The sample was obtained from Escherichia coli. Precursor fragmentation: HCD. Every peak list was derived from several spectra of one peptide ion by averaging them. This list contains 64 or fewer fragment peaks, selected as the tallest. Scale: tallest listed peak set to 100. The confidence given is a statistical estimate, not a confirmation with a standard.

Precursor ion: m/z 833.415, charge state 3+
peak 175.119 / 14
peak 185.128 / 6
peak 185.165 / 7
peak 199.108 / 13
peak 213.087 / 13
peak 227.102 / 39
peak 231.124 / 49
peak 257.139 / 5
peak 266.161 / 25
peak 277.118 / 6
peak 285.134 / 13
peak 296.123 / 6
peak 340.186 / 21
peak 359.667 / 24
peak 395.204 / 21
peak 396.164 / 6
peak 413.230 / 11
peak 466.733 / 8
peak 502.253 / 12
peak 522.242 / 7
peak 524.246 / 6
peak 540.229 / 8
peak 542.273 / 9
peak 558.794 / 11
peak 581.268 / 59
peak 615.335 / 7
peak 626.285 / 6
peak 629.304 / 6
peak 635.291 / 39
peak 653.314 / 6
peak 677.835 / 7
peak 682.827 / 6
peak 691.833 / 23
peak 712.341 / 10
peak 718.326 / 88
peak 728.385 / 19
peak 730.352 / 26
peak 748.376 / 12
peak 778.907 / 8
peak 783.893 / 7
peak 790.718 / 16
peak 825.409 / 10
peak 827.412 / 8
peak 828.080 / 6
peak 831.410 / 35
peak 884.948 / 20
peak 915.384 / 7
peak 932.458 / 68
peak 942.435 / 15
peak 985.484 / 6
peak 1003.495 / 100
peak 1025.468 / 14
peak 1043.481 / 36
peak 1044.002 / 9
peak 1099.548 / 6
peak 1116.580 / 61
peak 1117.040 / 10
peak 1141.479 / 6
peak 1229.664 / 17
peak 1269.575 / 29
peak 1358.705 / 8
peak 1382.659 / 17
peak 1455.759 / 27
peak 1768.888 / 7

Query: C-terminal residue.
R (arginine).

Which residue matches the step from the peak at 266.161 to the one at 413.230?
The gap is 147.069, which matches phenylalanine (F), residue mass 147.068.

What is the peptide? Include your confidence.
KHFESTPDTPEIIATIHGEGYR
How sure: 98%
Other candidates: none in contention

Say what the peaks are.
1003.495 y9, 718.326 y6, 932.458 y8, 1116.580 y10, 581.268 y5, 635.291 b11++, 227.102 internal PE, 1043.481 b9, 831.410 y7, 1269.575 b11, 1455.759 y13, 730.352 b6, 266.161 b2, 359.667 y6++, 691.833 b12++, 395.204 y3, 340.186 internal PEI, 884.948 y16++, 728.385 y13++, 1382.659 b12, 1229.664 y11, 790.718 y21+++, 942.435 b8, 175.119 y1, 1025.468 b9-H2O, 213.087 internal PD, 199.108 internal TP, 285.134 internal HF, 502.253 y9++, 748.376 b13++, 413.230 b3, 558.794 y10++, 1117.040 y20++, 825.409 b15-H2O++, 712.341 b6-H2O, 1044.002 b19-NH3++, 542.273 b4, 778.907 y14++, 466.733 y8++, 540.229 internal PDTPE, 1358.705 y12, 827.412 b7, 1768.888 y16, 522.242 b9++, 783.893 b14++, 615.335 y11++, 626.285 b11-H2O++, 524.246 y4, 277.118 internal FE, 985.484 y9-H2O, 653.314 internal PDTPEI, 185.128 internal IA, 629.304 b5, 682.827 b12-H2O++, 1099.548 y10-NH3, 257.139 internal HF-CO